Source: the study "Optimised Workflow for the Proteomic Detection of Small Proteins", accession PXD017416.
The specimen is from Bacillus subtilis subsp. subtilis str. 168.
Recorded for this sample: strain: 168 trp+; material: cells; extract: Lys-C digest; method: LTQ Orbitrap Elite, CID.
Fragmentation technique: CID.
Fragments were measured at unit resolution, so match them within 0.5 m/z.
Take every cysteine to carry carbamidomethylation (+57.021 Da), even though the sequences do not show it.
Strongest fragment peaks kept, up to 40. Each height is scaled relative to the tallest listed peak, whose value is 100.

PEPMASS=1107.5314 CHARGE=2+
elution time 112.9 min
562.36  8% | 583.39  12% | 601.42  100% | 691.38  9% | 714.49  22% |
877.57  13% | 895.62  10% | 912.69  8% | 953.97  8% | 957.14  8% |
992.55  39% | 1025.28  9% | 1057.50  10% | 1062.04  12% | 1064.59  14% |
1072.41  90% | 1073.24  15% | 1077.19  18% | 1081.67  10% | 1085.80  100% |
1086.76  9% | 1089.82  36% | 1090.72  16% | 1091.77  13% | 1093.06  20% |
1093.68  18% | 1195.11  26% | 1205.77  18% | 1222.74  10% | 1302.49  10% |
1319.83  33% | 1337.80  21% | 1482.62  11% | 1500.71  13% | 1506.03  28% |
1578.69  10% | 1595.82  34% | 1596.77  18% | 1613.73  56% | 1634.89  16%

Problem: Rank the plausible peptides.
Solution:
  YATLMEWNNVDYLPQQTK [0.99]

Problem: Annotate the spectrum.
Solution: y5 (601.42); b13 (1613.73); y8 (992.55); b13-H2O (1595.82); y11 (1319.83); y12 (1506.03); y6 (714.49); b11 (1337.80); y10 (1205.77); y13 (1634.89); y7 or b7-H2O (877.57); b12 (1500.71); y5-H2O (583.39); b12-H2O (1482.62); b7 (895.62); b10 (1222.74); b6-H2O (691.38); b5-H2O (562.36)

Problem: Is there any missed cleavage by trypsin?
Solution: It has none.

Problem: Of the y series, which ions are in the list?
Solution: y5, y6, y8, y10, y11, y12 and y13.

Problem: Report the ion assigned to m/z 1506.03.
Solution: It is y12 at m/z 1506.03: the last 12 residues (WNNVDYLPQQTK), charge 1+.

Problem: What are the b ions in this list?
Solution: b7, b10, b11, b12 and b13.